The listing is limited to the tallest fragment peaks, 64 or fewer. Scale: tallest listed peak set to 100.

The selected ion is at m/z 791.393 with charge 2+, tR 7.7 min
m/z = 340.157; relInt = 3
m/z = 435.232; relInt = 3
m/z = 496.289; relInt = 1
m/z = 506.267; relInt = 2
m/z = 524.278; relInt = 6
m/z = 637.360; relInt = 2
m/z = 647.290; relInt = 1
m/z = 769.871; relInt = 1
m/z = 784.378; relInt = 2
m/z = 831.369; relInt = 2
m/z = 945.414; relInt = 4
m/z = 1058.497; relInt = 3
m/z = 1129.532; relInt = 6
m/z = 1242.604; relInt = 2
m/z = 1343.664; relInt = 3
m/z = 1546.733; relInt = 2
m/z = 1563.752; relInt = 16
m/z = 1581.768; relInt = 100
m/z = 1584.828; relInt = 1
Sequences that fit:
* THTIAINNANTFQH, probability 0.90
Chemical formula: C68H104N22O22; Theoretical neutral mass: 1580.7696 Da; Explained intensity: 85%; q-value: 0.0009; Measured neutral mass: 1580.771 Da
Interpreted peaks: {"y7+": 831.369, "y8+": 945.414, "y9+": 1058.497, "y10+": 1129.532, "y11+": 1242.604, "y12+": 1343.664, "b3+": 340.157, "b5+": 524.278, "b6+": 637.360, "b4-H2O+": 435.232, "b5-H2O+": 506.267, "parent+": 1581.768}

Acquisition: Proteins were digested with trypsin. Instrument: timsTOF Pro, CID.